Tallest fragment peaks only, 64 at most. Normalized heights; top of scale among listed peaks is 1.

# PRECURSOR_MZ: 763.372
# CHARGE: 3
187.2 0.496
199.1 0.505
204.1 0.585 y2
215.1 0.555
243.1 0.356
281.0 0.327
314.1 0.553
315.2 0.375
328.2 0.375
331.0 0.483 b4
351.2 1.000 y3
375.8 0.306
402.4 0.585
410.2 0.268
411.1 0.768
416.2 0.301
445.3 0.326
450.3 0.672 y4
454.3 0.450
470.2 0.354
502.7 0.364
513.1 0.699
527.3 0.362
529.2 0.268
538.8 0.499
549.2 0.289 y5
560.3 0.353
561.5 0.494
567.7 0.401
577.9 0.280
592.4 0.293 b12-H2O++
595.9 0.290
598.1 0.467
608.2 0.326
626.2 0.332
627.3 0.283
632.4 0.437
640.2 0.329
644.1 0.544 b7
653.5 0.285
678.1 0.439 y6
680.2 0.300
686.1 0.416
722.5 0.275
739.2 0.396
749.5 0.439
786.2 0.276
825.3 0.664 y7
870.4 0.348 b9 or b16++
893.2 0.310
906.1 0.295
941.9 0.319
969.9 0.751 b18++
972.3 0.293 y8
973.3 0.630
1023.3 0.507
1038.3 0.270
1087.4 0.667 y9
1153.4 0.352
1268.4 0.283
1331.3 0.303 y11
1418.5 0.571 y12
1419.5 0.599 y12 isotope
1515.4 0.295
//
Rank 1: GSADVTIIISDEDFM[+15.9949]EVVFGK 99%
Chemical formula: C101H158N22O36S
Calculated monoisotopic mass: 2287.0930 Da
Share of listed intensity explained: 31%
Bond coverage: 12 of 20
Neutral mass: 2287.094 Da
Order taken from the database: G1-D4, V5-I7, D11-E12, G20-K21

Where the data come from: Species listed for the study: Rattus norvegicus and Mus musculus. Fragment masses are of low resolution, good to about 0.5 m/z.